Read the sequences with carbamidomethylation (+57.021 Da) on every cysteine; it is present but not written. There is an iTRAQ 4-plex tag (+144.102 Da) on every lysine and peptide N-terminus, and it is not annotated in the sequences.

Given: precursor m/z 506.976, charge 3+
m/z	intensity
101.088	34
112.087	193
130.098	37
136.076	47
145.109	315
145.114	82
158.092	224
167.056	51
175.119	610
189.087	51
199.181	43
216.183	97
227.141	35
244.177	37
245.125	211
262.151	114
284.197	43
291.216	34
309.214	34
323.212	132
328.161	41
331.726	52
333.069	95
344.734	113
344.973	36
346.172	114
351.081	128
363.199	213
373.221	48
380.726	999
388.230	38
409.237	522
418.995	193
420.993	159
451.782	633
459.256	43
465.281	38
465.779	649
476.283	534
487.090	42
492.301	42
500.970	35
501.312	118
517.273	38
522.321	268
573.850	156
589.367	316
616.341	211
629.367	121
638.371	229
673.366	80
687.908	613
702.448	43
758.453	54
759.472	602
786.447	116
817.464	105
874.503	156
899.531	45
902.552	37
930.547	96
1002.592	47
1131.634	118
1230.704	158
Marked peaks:
b4^2 380.726
b6^2 465.779
y1 175.119
y7 759.472
y4 476.283
b5^2 409.237
y5 589.367
intact tag 145.109
b7^2 522.321
y10^2 638.371
y1-17 158.092
y3 363.199
y2-17 245.125
Imm-R-17 112.087
y8 874.503
y9^2 573.850
b3^2 323.212
y10-18^2 629.367
y3-17 346.172
y2 262.151
b5 817.464
a1 216.183
b6 930.547
int TS 189.087
b2 373.221
y6 702.448
int GLI 284.197
y4-17 459.256
int EKD 517.273
int KD 388.230
b1 244.177
a6 902.552
parent-18^3 500.970
Proposed sequence: VEKDGLILTSR
Conf.: 99%
Lower-ranked matches: nothing close
PTMs: only the fixed ones
Intensity explained: 68%
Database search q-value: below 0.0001
Protein match: Parkinson disease protein 7 homolog (Park7, Q99LX0)
Protein positions: 146-156
Observed mass: 1517.906 Da
Order not shown by the fragments: none

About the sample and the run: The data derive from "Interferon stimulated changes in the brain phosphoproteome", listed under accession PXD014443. Source organism: Mus musculus. Recorded for this sample: material: primary astrocytes; extract: singly phosphorylated peptides; fraction: 2. The digest was prepared with trypsin. Spectrometer: Q Exactive.